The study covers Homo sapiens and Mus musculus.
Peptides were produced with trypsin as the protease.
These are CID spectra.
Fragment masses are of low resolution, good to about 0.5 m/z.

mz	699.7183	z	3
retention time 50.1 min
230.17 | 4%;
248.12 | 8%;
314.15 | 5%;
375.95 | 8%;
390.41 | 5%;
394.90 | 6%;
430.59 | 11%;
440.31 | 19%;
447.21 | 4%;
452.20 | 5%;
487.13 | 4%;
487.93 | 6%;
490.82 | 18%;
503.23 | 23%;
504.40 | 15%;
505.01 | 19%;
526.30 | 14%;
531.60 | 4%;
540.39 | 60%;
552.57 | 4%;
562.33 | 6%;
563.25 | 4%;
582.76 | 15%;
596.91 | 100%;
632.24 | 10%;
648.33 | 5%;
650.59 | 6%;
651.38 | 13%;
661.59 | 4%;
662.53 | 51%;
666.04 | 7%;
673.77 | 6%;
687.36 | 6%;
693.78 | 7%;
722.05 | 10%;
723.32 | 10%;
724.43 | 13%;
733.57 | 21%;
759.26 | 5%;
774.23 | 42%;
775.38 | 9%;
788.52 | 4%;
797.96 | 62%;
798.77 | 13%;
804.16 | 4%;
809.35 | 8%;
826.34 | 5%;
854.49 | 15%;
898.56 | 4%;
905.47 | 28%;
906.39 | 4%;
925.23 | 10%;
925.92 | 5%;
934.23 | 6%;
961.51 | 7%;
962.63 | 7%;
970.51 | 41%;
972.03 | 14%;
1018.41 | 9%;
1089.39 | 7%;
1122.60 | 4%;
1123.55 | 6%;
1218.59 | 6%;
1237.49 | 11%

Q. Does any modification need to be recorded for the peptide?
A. Yes (a TMT 6/10/11-plex tag on the N-terminus and a TMT 6/10/11-plex tag on K1).

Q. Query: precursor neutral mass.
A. Applying (m/z − 1.00728) × 3 yields 2096.133 Da.

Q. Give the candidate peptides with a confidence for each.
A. (+229.16)-K(+229.16)YEEALMAAEISQR (99%)

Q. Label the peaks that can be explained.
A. 503.23 = y4, 632.24 = y5, 774.23 = y7, 905.47 = y8, 1018.41 = y9, 1089.39 = y10, 1218.59 = y11, 375.95 = b2++, 440.31 = b3++, 505.01 = b4++, 540.39 = b5++, 596.91 = b6++, 662.53 = b7++, 733.57 = b9++, 797.96 = b10++, 854.49 = b11++, 724.43 = b9-H2O++, 693.78 = precursor-H2O+++, 775.38 = y7 iso1, 906.39 = y8 iso1